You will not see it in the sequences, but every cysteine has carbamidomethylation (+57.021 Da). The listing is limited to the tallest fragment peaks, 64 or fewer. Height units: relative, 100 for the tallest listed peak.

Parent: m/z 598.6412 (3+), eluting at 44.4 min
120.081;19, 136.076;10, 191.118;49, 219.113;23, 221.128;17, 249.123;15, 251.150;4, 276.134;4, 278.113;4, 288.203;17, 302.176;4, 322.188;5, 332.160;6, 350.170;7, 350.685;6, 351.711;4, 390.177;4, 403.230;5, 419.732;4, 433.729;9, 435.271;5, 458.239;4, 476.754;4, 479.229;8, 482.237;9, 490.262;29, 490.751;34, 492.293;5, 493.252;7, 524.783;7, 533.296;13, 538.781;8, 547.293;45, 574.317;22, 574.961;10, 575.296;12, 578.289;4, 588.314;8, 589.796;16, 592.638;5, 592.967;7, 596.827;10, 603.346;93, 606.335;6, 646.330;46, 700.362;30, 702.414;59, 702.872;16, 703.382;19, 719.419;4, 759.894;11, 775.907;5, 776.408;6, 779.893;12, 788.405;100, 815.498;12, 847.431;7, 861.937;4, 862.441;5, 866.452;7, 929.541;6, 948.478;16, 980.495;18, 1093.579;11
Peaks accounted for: y2+ +FR = 322.188; y4+ +GN = 493.252; y5+ +L = 606.335; y6+ +L = 719.419; y11++ = 646.330; y12++ +L = 702.872; y13++ +N = 759.894; y14++ +G = 788.405; y15++ +F = 861.937; y15+++ = 574.961; b2+ +AF = 219.113; b3+ +G = 276.134; b4+ +N = 390.177; y14-NH3++ = 779.893; a2+ = 191.118; p-H2O+++ = 592.638; p-NH3+++ = 592.967; immonium F = 120.081; immonium Y = 136.076; y15+++ M+1 = 575.296; y15++ M+1 = 862.441
Rank 1: AFGNLGNTHYLLGNFR (99%)
Modified residues: none; Calculated mass: 1792.9009 Da; Precursor mass error: +0.5 ppm; Bonds covered: 9 of 15; Neutral mass: 1792.902 Da; Order taken from the database: G6-Y10, G13-N14, F15-R16
Likely interfering peptide: IHALGPNYNLVISDLR (3+), giving b2+ = 251.150; y2+ = 288.203; y3+ = 403.230; b4+ = 435.271; y4+ = 490.262; b5+ = 492.293; y5+ = 603.346; y6+ = 702.414; y7+ = 815.498; b8+ = 866.452; y8+ = 929.541; b9+ = 980.495; b10+ = 1093.579

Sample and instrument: Recorded for this sample: run type: standard. Fragmentation: HCD. Sample: chemically synthesised peptides.